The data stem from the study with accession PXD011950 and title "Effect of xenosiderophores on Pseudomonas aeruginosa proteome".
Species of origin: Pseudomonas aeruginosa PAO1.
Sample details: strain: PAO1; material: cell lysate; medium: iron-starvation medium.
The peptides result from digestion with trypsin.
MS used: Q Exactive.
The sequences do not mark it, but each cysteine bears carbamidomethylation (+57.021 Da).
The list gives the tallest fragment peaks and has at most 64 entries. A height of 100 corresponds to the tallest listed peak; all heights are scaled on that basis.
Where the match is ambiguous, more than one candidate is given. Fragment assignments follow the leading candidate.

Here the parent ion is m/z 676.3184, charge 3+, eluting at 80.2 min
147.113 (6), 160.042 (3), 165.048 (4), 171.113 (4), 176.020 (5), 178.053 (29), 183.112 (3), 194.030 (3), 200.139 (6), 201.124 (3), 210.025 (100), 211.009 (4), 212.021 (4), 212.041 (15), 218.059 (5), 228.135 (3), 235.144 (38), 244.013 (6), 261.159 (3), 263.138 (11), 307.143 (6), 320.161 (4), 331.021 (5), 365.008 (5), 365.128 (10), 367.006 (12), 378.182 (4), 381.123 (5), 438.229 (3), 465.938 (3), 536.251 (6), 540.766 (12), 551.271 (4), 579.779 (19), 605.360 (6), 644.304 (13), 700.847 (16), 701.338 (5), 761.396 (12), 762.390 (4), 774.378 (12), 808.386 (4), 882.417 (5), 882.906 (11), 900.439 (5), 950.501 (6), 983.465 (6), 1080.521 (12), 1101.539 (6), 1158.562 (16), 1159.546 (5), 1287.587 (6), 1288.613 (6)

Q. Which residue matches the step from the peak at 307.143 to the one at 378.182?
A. Observed difference: 71.039. Matching residue: alanine (A). Residue mass: 71.037.

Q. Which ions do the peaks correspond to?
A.
ion	m/z
y1	147.113
y2	307.143
y3	378.182
y5	536.251
y7	761.396
y8^2	438.229
y10	1101.539
y10^2	551.271
y11	1158.562
y11^2	579.779
y12	1287.587
y12^2	644.304
y13^2	700.847
y14^2	774.378
y16^2	882.906
b2	263.138
b3	320.161
a2	235.144
int GCF	365.128
int YGC	381.123

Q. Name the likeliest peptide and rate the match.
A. {"VYGCFLEGPENPKSAACK": 0.99}

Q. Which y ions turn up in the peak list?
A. y1, y2, y3, y5, y7, y8, y10, y11, y12, y13, y14 and y16.

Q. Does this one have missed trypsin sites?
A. The count is 1, after K13.

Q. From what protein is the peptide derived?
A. Chitin-binding protein CbpD (cbpD, Q9I589), residues 36 to 53.